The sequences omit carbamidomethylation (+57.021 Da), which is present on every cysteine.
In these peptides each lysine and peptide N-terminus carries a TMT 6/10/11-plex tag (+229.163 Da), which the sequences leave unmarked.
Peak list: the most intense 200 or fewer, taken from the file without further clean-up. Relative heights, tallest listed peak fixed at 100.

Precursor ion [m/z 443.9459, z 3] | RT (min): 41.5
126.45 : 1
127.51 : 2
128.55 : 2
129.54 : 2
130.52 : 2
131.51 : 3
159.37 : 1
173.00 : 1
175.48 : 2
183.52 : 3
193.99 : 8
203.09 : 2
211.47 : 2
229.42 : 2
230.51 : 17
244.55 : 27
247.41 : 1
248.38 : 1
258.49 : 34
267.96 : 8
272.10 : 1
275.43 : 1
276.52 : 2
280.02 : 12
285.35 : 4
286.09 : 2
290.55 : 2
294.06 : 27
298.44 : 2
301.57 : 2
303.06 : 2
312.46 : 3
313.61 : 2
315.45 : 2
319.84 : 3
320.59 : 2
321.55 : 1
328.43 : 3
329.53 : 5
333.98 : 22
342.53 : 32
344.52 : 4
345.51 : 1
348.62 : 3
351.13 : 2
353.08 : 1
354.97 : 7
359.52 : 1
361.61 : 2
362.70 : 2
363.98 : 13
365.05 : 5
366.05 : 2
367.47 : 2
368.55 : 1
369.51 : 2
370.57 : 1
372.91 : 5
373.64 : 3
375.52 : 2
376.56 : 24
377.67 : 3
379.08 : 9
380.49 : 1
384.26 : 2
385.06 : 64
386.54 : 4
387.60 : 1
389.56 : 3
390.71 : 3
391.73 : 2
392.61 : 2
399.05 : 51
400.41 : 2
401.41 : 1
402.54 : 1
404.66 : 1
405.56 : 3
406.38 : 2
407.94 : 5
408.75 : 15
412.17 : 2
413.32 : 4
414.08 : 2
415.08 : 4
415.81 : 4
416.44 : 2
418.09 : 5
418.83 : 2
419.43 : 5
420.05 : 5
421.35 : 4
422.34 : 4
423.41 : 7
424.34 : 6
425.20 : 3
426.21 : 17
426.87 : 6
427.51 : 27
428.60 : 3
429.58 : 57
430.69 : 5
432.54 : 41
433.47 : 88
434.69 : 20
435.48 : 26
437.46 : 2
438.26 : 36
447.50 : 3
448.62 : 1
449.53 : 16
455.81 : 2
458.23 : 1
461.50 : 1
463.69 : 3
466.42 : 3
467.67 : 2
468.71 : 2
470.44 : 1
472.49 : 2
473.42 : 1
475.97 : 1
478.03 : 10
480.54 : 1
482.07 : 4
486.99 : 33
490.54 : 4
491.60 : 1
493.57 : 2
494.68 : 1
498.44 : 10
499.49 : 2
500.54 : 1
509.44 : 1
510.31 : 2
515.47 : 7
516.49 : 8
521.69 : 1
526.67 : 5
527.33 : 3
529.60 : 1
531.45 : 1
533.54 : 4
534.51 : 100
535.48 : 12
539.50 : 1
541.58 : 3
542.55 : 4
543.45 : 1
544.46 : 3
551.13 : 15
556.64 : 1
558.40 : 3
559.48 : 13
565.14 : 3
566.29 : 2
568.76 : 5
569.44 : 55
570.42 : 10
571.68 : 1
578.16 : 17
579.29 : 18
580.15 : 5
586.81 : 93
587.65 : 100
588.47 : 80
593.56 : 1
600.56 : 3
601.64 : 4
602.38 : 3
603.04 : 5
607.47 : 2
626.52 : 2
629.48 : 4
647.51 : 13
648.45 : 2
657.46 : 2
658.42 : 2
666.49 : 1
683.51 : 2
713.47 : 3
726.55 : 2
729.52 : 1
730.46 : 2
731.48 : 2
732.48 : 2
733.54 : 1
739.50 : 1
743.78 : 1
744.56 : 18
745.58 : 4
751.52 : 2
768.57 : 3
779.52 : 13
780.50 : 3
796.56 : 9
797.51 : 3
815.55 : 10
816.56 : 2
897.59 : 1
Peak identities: 258.49 = b_2(2+) | 267.96 = y_3(2+) | 294.06 = b_3(2+) | 342.53 = b_4(2+) | 363.98 = y_5-H2O(2+) | 376.56 = y_1 | 377.67 = y_1+i | 386.54 = b_1 | 387.60 = b_1+i | 399.05 = b_5(2+) | 408.75 = y_6(2+) | 433.47 = y_2 | 438.26 = p-H2O(3+) | 449.53 = b_6(2+) | 478.03 = b_7(2+) | 498.44 = b_2-NH3 | 499.49 = b_2-NH3+i | 515.47 = b_2 | 516.49 = y_3-H2O | 534.51 = y_3 | 535.48 = y_3+i | 569.44 = b_3-NH3 | 570.42 = b_3-NH3+i | 647.51 = y_4 | 648.45 = y_4+i | 744.56 = y_5 | 745.58 = y_5+i | 796.56 = b_5 | 797.51 = b_5+i | 815.55 = y_6 | 816.56 = y_6+i
Candidate peptides:
#1 REAPLTGK, near certain
Modifications: only the fixed ones
Molecular formula: C53[13C]8H106N14[15N]2O16
Bond coverage: 7 of 7
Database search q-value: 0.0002
From protein: Protein KRI1 homolog (KRI1, Q8N9T8)
Location: 468-475
Taxon: Homo sapiens

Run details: Species of origin: Homo sapiens. Digested with trypsin. How were the spectra acquired? On Orbitrap Fusion Lumos, using CID. MS2 resolution: low (0.5 m/z tolerance).